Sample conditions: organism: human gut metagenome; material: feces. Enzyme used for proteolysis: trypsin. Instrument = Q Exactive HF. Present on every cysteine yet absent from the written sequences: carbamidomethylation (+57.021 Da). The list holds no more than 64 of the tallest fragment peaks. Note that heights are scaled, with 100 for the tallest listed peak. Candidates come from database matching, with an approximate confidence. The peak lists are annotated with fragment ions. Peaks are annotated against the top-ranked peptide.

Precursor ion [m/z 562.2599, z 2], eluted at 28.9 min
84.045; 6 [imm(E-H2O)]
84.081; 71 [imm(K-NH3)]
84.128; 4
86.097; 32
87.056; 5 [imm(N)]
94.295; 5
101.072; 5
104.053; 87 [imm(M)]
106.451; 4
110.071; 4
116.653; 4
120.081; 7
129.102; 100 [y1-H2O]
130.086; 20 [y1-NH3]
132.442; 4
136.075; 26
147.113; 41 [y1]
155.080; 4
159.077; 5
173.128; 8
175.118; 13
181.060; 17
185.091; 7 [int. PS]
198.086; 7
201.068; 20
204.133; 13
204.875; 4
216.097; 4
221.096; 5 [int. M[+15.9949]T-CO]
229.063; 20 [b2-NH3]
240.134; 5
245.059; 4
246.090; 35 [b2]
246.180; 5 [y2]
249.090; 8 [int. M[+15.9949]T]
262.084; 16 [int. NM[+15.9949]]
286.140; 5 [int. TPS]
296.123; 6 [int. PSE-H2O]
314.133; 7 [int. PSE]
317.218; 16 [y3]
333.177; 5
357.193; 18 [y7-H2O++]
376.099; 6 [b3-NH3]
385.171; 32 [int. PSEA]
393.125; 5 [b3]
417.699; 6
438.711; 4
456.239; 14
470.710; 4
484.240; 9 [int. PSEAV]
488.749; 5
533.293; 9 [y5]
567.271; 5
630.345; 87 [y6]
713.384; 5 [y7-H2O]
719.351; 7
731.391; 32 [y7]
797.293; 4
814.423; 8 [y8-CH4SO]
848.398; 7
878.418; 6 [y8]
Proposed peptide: MNM[+15.9949]TPSEAVK
Est. probability: 0.95
Elemental formula: C45H78N12O17S2
Monoisotopic mass: 1122.5049 Da
Matched intensity: 72%
Precursor neutral mass: 1122.505 Da